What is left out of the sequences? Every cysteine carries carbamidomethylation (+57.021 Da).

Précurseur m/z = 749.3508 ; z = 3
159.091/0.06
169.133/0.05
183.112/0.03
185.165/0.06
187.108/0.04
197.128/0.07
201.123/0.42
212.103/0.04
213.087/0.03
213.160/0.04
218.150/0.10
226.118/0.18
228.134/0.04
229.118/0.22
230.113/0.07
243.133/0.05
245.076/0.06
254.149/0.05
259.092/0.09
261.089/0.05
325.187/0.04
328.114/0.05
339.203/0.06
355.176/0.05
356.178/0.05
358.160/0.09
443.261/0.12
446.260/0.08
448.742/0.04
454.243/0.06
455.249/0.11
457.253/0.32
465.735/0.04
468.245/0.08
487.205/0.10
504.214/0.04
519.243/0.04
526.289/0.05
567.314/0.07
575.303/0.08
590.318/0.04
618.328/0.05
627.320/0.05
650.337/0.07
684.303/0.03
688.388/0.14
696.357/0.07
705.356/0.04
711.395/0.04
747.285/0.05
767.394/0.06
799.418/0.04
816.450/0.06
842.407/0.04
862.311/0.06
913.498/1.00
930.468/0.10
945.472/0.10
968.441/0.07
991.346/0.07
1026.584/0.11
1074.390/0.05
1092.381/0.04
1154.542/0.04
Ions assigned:
y2 +AK	218.150
y4 +VE	446.260
y5 +E	575.303
y6 +L	688.388
y7 +Q	816.450
y8 +P	913.498
y8++	457.253
y9 +L	1026.584
b2 +DL	229.118
b3 +E	358.160
b4 +E	487.205
b6 +ME	747.285
b7 +D	862.311
b8 +E	991.346
y7-NH3	799.418
y8-NH3++	448.742
b9-H2O	1074.390
a2	201.123
int TQ-H2O	212.103
int PQ	226.118
int TQ	230.113
int LE	243.133
int ED	245.076
int EE	259.092
int EM	261.089
int QLP	339.203
int PQLE	468.245
int PQLEV	567.314
int PQLEVE	696.357
Possible peptides: {"DLEEMEDETQLPQLEVEAK": "99%"}
Modified residues: none
Elemental formula: C94H152N22O39S
Calculated mass: 2245.0308 Da
Intensity explained: 67%
Backbone bonds with an ion: 13 of 18
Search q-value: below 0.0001
Species: Aquifex aeolicus
Precursor neutral mass: 2245.031 Da
Order not shown by the fragments: D1-L2, M5-E6, T9-Q10, V16-E17, A18-K19

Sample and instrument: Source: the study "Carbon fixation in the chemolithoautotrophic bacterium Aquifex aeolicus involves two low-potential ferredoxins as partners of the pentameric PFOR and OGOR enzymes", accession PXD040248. Sampled organism(s): Aquifex aeolicus. Recorded for this sample: strain: VF5; material: cells; medium: SME mineral medium with thiosulfate under H2/CO2; time: late exponential phase; extract: total protein extract (5% SDS), S-Trap digestion. The proteins were cleaved with trypsin. Run on Q Exactive, fragmented with HCD.